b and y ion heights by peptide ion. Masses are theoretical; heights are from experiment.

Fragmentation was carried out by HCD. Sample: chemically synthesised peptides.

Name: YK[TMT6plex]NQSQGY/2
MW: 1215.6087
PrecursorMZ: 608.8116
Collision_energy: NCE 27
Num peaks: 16
182.081 15 y1
239.103 15 y2
367.161 31 y3
382.219 18 b4^2
425.735 32 b5^2
454.193 16 y4
489.764 34 b6^2
518.275 40 b7^2
521.328 66 b2
527.280 14 y7^2
635.371 34 b3
696.295 8 y6
763.430 100 b4
850.462 84 b5
978.521 16 b6
1035.542 7 b7

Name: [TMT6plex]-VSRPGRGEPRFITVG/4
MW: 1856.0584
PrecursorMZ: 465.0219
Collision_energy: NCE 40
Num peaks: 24
175.108 39 y2
286.690 80 b3^2
294.854 17 b6^3
313.861 7 b7^3
329.239 46 b1
346.708 7 y6^2
356.875 83 b8^3
363.727 10 b5^2
389.239 100 y4
395.235 22 y7^2
416.271 29 b2
441.260 90 b10^3
441.777 12 b6^2
490.283 59 b11^3
510.283 7 y14^3
527.977 41 b12^3
534.809 59 b8^2
536.308 7 y5
561.660 15 b13^3
566.317 7 y10^2
572.372 12 b3
583.336 17 b9^2
643.354 37 y12^2
789.462 29 y7

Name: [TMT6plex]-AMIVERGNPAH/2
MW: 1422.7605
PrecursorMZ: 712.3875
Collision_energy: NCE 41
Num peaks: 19
156.077 100 y1
227.114 9 y2
301.207 32 b1
324.167 23 y3
432.248 29 b2
438.210 3 y4
465.276 7 b6^2
493.786 3 b7^2
495.231 6 y5
545.332 37 b3
550.808 10 b8^2
599.334 8 b9^2
634.853 5 b10^2
651.332 8 y6
773.443 16 b5
780.375 3 y7
879.443 6 y8
992.527 6 y9
1123.568 4 y10

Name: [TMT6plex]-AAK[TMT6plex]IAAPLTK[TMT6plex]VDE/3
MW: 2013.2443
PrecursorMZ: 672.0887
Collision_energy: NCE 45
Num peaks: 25
148.060 3 y1
263.087 4 y2
301.207 49 b1
365.255 76 b3^2
372.244 36 b2
421.797 68 b4^2
457.315 100 b5^2
492.834 60 b6^2
541.360 7 b7^2
597.902 10 b8^2
648.426 6 b9^2
719.414 11 y4
729.502 24 b3
820.461 15 y5
842.586 15 b4
857.529 1 y12^2
913.624 18 b5
933.545 6 y6
984.661 14 b6
1030.598 21 y7
1101.635 6 y8
1172.672 4 y9
1194.797 2 b8
1285.756 2 y10
1295.845 2 b9

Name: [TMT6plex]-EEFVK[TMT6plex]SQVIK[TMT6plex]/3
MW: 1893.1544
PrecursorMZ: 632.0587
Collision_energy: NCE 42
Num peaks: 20
359.213 51 b1
376.276 100 y1
488.255 68 b2
489.360 63 y2
546.329 26 b5^2
580.892 15 y6^2
588.428 31 y3
589.845 20 b6^2
630.426 11 y7^2
635.324 57 b3
653.874 68 b7^2
703.408 29 b8^2
716.487 13 y4
734.392 39 b4
759.950 15 b9^2
768.482 12 y9^2
803.519 37 y5
1160.777 2 y6
1178.682 3 b6
1306.741 3 b7